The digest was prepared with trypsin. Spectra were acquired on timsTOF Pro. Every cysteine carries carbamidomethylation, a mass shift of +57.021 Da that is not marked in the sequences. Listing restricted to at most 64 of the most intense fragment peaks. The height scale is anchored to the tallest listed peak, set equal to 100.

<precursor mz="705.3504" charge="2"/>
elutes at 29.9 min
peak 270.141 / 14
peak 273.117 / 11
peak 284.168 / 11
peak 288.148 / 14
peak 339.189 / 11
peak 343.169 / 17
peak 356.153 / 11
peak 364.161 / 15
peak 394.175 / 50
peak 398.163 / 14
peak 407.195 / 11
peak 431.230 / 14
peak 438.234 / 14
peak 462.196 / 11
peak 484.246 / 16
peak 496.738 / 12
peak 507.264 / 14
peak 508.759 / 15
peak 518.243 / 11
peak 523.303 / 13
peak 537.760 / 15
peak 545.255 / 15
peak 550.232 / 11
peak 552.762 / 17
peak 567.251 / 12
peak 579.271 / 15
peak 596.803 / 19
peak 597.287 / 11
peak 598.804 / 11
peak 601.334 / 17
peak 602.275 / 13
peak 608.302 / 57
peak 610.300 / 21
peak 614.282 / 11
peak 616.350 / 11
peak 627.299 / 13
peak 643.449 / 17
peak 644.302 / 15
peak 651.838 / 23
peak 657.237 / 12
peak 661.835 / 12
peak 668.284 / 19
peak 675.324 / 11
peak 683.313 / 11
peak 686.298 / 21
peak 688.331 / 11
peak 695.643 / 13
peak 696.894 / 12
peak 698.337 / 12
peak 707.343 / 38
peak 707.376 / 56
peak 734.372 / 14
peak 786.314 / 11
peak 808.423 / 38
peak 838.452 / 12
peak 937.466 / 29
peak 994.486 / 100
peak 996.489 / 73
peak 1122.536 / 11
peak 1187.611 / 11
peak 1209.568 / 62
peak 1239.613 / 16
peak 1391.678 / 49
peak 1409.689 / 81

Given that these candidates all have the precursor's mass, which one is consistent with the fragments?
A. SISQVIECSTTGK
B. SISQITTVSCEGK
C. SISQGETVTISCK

Option C, SISQGETVTISCK. b and y ion matches: 4 for A, 4 for B and 11 for C.

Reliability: high
Matched peaks: 270.141: b3-H2O | 273.117: int(SQG) | 394.175: y3 | 507.264: y4 | 602.275: b6 | 608.302: y5 | 661.835: y12++ | 686.298: b7-NH3 | 707.376: y6 | 808.423: y7 | 937.466: y8 | 994.486: y9 | 1122.536: y10 | 1209.568: y11 | 1409.689: prec